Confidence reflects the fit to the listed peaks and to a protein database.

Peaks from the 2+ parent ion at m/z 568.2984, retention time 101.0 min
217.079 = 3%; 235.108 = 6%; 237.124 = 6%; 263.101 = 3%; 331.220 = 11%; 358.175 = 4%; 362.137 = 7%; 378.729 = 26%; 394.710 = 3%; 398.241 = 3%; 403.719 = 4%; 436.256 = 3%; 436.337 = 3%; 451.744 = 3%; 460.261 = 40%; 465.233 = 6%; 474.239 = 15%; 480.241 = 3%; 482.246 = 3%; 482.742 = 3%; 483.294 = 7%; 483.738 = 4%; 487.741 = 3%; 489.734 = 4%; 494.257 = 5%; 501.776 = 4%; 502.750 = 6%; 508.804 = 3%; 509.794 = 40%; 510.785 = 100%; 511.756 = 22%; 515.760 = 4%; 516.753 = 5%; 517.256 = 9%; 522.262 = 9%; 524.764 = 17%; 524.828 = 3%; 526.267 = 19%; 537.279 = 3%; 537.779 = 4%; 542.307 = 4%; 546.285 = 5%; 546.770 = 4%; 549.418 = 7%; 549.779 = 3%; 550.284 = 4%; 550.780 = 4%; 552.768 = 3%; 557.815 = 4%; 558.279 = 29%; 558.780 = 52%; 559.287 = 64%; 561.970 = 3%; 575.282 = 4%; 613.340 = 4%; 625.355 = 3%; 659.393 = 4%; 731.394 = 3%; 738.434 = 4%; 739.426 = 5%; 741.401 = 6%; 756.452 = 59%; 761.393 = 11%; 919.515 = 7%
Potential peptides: {"DTYPRKWGL": 0.99}
Modifications: none
Explained intensity: 50%
Protein match: H/ACA ribonucleoprotein complex subunit DKC1 (DKC1, O60832)
Residues: 374-382
Measured neutral mass: 1134.582 Da
Order not shown by the fragments: R5-K6
Peak labels: b2 (217.079) | b3-H2O (362.137) | y6(2+) (378.729) | y7-NH3(2+) (451.744) | y7(2+) (460.261) | b7-H2O(2+) (465.233) | b7(2+) (474.239) | y8-H2O(2+) (501.776) | b8(2+) (502.750) | y8(2+) (510.785) | precursor-H2O(2+) (559.287) | internal-PRKWG (625.355) | y5 (659.393) | y6-NH3 (739.426) | y6 (756.452) | b6 (761.393) | y7 (919.515)

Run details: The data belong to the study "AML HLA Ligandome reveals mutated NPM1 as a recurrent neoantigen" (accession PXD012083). Species: Homo sapiens. Sample details: material: peripheral blood mononuclear cells; clinical group: acute myeloid leukemia; extract: HLA-bound peptides (immunoprecipitation). Measurement was carried out with no protease digestion. Fragment ions were generated by CID.